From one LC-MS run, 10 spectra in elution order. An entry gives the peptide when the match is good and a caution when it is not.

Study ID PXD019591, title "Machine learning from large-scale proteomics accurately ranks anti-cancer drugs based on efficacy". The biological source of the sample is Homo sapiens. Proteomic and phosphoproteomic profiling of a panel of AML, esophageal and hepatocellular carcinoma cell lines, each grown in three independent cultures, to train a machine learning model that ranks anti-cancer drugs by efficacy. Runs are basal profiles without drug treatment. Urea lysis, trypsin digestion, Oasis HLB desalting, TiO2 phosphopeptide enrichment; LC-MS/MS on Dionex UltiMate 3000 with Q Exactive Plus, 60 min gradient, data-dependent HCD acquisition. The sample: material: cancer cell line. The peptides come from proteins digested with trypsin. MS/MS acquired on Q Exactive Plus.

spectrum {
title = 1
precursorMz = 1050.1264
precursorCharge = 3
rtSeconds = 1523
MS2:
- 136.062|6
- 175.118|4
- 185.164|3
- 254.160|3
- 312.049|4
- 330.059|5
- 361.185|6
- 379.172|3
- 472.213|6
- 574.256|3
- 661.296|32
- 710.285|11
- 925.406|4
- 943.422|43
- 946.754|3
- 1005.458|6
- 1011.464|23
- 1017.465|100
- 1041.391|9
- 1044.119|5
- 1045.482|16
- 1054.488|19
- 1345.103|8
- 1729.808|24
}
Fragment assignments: y1 175.118, y3 361.185, y10 1041.391, y14^2 710.285, b19 1729.808, b23^2 1054.488, y6-H3PO4 574.256, y10-H3PO4 943.422, y10-H3PO4^2 472.213, y14-H3PO4^2 661.296, b23-H2O^2 1045.482, a2 185.164, precursor-H3PO4^3 1017.465, precursor-H2O^3 1044.119, PR internal 254.160, PGSH internal 379.172
Sequence: LVPRPGSGSSSGSSNSGSQPGSHPGSQSGS[+79.9663]GER
Match probability: 30%
Could also be: LVPRPGSGSSSGSSNSGSQPGSHPGSQS[+79.9663]GSGER, probability 25%; LVPRPGSGSSSGSSNSGSQPGSHPGS[+79.9663]QSGSGER, probability 5%

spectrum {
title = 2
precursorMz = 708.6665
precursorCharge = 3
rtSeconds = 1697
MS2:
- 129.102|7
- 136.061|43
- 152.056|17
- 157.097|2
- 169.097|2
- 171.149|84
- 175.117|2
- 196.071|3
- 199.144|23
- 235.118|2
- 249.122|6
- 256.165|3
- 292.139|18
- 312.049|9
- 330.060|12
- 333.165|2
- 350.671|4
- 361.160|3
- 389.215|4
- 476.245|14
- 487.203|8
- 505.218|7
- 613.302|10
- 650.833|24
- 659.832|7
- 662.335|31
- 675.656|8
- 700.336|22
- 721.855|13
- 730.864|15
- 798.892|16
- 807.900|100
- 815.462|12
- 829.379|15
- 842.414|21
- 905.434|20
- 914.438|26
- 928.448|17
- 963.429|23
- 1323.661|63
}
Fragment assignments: y4 389.215, y5 476.245, y6 613.302, y7 700.336, y7^2 350.671, y8 829.379, y9 928.448, y13 1323.661, y13^2 662.335, y14^2 730.864, y16^2 807.900, y19^2 963.429, b2 199.144, b3 256.165, y1-H2O 129.102, y14-H2O^2 721.855, y16-H2O^2 798.892, y17-H3PO4^2 842.414, y19-H3PO4^2 914.438, a2 171.149, VG internal 157.097, PA internal 169.097, HP internal 235.118, PGH internal 292.139
Sequence: VVGSS[+79.9663]PGHPAVQVESHSGGQK
Match probability: 95%
Source protein: BRD4-interacting chromatin-remodeling complex-associated protein-like (BICRAL, Q6AI39)

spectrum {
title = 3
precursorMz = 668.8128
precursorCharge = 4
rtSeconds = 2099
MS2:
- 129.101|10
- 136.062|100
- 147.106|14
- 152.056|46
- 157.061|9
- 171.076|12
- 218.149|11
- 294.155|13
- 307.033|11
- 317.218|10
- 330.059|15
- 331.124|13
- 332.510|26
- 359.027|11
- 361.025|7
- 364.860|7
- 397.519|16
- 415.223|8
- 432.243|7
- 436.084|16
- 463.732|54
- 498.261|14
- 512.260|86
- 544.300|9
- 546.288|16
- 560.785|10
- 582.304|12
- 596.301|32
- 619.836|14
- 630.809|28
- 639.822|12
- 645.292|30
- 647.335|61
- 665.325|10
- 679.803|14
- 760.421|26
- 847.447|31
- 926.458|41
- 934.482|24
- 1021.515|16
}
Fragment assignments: y2 218.149, y3 317.218, y4 432.243, y5 546.288, y6 647.335, y7 760.421, y8 847.447, y9 934.482, y10 1021.515, b3 294.155, b5 544.300, b13^2 645.292, y4-NH3 415.223, b10-H3PO4 926.458, b10-H3PO4^2 463.732, b11-H3PO4^2 512.260, b12-H3PO4^2 560.785, b13-H3PO4^2 596.301, b14-H3PO4^2 639.822, b14-H2O^2 679.803, a2 129.101, TND internal 331.124
Sequence: GVHIHQAGGS[+79.9663]PPASSTSSSSLTNDVAK
Match probability: 99%
Source protein: Regulatory-associated protein of mTOR (RPTOR, Q8N122)

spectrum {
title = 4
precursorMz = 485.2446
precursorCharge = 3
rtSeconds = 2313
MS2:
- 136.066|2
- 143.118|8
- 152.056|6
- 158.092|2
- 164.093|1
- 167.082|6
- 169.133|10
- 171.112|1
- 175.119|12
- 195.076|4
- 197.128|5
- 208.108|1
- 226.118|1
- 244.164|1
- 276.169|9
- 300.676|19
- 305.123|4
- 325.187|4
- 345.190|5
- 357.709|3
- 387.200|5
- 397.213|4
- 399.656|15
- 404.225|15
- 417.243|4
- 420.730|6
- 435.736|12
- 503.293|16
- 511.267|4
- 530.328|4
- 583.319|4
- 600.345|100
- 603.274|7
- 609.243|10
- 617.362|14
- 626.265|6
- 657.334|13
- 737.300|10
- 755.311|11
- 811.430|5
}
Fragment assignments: y1 175.119, y3 404.225, y4 503.293, y5 600.345, y5^2 300.676, b2 276.169, b6 755.311, y1-NH3 158.092, y3-NH3 387.200, y5-NH3 583.319, b3-H3PO4 345.190, b5-H2O 609.243, b5-H2O^2 305.123, b6-H3PO4 657.334, b6-H2O 737.300, VP-CO internal 169.133, VP internal 197.128, QVP internal 325.187
Sequence: KFS[+79.9663]PSQVPVQTR
Match probability: 98%
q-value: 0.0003
Source protein: Calmodulin-regulated spectrin-associated protein 3 (CAMSAP3, Q9P1Y5)

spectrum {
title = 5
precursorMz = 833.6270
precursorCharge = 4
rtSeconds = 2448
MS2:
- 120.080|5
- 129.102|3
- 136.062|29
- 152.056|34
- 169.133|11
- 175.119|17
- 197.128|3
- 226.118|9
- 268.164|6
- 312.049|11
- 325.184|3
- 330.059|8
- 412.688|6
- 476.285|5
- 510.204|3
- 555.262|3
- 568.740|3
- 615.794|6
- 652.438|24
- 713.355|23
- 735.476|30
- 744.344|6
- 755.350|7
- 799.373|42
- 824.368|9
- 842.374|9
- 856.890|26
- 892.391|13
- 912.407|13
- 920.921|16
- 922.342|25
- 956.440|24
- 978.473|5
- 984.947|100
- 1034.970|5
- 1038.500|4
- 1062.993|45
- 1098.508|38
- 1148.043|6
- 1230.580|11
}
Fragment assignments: y1 175.119, y9 978.473, y12^2 713.355, y14^2 799.373, y15^2 856.890, y16^2 920.921, y17^2 956.440, y18^2 984.947, y20^2 1062.993, y21^2 1098.508, y22^2 1148.043, b11^2 568.740, b26^3 892.391, y16-NH3^2 912.407, b8-H3PO4 755.350, b9-H3PO4 842.374, b9-H2O 922.342, b10-H2O^2 510.204, b11-H3PO4 1038.500, PV-CO internal 169.133, PV internal 197.128, QP internal 226.118, PVA internal 268.164, PVAG internal 325.184, Imm-F 120.080
Sequence: HS[+79.9663]LSSGGFSPVAGVGAQDGDYQRPHSAQPADR
Match probability: 50%
Could also be: HSLS[+79.9663]SGGFSPVAGVGAQDGDYQRPHSAQPADR, probability 15%; HSLSS[+79.9663]GGFSPVAGVGAQDGDYQRPHSAQPADR, probability 15%; HSLSSGGFS[+79.9663]PVAGVGAQDGDYQRPHSAQPADR, probability 10%
Source protein: Discoidin, CUB and LCCL domain-containing protein 1 (DCBLD1, Q8N8Z6)

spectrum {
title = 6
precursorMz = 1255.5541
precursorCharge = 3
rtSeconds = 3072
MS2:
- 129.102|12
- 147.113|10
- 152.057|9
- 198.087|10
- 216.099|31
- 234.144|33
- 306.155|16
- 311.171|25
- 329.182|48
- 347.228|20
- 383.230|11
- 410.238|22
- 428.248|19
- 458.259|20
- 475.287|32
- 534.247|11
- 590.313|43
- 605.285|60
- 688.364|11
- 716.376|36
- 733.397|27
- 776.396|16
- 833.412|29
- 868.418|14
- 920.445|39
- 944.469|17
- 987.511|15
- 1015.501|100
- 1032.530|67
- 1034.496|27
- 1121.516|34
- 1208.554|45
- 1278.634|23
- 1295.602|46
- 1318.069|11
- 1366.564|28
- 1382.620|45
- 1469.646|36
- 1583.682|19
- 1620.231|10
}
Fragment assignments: y1 147.113, y2 234.144, y3 347.228, y4 475.287, y5 590.313, y6 776.396, y7 833.412, y8 920.445, y9 1034.496, y10 1121.516, y11 1208.554, y12 1295.602, y13 1382.620, y14 1469.646, y15 1583.682, b2 216.099, b3 329.182, b4 428.248, b7 733.397, b10 1032.530, y1-H2O 129.102, y4-NH3 458.259, y26-H3PO4^2 1318.069, y32-H3PO4^2 1620.231, b2-H2O 198.087, b3-H2O 311.171, b4-H2O 410.238, b7-NH3 716.376, b9-NH3 944.469, b10-NH3 1015.501, PAH internal 306.155, PAHPM internal 534.247, PAHPMA internal 605.285
Sequence: QSLVPAHPMAPPS[+79.9663]PSTTSSNNNSSSSSNSGWDQLSK
Match probability: 55%
Could also be: QSLVPAHPMAPPSPSTTS[+79.9663]SNNNSSSSSNSGWDQLSK, probability 10%; QSLVPAHPMAPPSPS[+79.9663]TTSSNNNSSSSSNSGWDQLSK, probability 10%; QSLVPAHPMAPPSPSTTSS[+79.9663]NNNSSSSSNSGWDQLSK, probability 10%
Source protein: RNA-binding motif, single-stranded-interacting protein 1 (RBMS1, P29558)

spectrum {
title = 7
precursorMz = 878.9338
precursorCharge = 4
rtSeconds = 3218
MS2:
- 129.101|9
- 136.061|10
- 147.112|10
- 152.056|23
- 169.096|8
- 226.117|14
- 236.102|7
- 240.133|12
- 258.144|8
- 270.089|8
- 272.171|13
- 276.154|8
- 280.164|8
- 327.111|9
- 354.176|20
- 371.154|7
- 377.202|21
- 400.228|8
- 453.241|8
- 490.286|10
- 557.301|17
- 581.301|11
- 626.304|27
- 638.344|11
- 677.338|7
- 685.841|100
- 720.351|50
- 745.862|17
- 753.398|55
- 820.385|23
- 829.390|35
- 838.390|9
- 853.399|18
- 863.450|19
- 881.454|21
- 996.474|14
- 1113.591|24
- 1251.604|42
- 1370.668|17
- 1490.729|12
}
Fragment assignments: y2 272.171, y3 400.228, y6 753.398, y6^2 377.202, y7 881.454, y8 996.474, y11 1251.604, y11^2 626.304, y14 1490.729, y14^2 745.862, PAA internal 240.133, PQQ internal 354.176, PSAD internal 371.154, PQQV internal 453.241, PQQVQ internal 581.301, PPTTQL internal 638.344
Sequence: QTPT[+79.9663]PPTTQLPQQVQPSLPAAPSADQPQQQPR
Match probability: 25%
Could also be: QT[+79.9663]PTPPTTQLPQQVQPSLPAAPSADQPQQQPR, probability 25%

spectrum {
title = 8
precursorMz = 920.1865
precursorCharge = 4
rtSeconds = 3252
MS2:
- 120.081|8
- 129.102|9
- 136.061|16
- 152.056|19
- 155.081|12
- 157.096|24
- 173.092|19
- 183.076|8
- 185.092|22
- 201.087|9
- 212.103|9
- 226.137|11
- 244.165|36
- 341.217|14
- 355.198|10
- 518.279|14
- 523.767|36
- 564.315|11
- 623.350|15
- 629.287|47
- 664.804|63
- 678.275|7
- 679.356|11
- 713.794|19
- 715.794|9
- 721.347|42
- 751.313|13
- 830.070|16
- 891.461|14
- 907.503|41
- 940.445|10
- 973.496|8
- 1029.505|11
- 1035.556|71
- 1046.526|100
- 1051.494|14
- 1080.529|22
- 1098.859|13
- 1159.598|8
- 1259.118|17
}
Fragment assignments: y2 244.165, y9 1035.556, y9^2 518.279, b2 201.087, y1-H2O 129.102, y3-NH3 355.198, y16-NH3^2 940.445, y17-H3PO4^2 973.496, y22-H3PO4^2 1259.118, b2-H2O 183.076, a2 173.092, PLMIHS internal 679.356, Imm-F 120.081
Sequence: EAPSPLMIHSPQMSQFQSLTHQS[+79.9663]PPQQNVQPK
Match probability: 35%
Could also be: EAPSPLMIHSPQMSQFQS[+79.9663]LTHQSPPQQNVQPK, probability 10%; EAPS[+79.9663]PLMIHSPQMSQFQSLTHQSPPQQNVQPK, probability 5%

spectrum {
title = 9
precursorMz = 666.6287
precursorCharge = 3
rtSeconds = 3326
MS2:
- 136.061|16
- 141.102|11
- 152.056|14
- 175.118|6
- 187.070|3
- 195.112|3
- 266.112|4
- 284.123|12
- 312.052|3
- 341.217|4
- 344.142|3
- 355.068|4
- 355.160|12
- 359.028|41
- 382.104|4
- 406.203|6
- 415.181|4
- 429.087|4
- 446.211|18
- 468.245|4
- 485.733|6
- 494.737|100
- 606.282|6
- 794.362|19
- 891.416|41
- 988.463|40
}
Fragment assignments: y1 175.118, y4 406.203, y6 606.282, y8 794.362, y9 891.416, y9^2 446.211, y10 988.463, y10^2 494.737, b3 382.104, y10-H2O^2 485.733, b3-H3PO4 284.123, b4-H3PO4 355.160, b5-H3PO4 468.245, DA internal 187.070, PP internal 195.112, LDD internal 344.142, DALD internal 415.181
Sequence: S[+79.9663]VDALDDLTPPSTAESGSR
Match probability: 98%
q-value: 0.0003
Source protein: Lipolysis-stimulated lipoprotein receptor (LSR, Q86X29)

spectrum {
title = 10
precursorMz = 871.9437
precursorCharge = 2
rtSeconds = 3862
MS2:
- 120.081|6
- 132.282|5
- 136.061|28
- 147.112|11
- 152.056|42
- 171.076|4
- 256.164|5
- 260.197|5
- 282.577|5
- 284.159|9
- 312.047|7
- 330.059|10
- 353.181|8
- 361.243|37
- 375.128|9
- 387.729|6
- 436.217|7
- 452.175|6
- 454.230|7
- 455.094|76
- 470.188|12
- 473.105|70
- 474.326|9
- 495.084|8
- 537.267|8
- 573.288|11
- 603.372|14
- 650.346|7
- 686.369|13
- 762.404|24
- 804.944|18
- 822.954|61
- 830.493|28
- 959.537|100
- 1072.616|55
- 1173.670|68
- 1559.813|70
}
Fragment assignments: y1 147.112, y2 260.197, y3 361.243, y4 474.326, y5 603.372, y7 830.493, y8 959.537, y9 1072.616, y10 1173.670, b3-H3PO4 284.159, b6-H3PO4 573.288, b7-H3PO4 686.369, precursor-H3PO4^2 822.954
Sequence: LS[+79.9663]TSTTIENIEITIK
Match probability: 45%
Could also be: LSTS[+79.9663]TTIENIEITIK, probability 25%; LST[+79.9663]STTIENIEITIK, probability 25%
Source protein: Gamma-adducin (ADD3, Q9UEY8)